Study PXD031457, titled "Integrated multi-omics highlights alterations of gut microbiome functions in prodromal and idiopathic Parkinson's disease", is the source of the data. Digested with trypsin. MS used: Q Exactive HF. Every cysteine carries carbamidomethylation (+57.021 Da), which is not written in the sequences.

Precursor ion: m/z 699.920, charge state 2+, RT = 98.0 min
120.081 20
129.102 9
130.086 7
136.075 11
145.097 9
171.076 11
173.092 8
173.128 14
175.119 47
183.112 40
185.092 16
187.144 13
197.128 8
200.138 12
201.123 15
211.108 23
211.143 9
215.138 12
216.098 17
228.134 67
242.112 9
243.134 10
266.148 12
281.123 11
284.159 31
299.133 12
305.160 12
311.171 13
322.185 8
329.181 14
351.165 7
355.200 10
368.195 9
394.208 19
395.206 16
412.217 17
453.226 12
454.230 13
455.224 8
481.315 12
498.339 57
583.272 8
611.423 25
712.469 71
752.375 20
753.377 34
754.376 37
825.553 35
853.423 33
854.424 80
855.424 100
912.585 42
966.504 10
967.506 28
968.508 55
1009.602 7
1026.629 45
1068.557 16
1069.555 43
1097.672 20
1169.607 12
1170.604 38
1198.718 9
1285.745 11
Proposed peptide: unidentified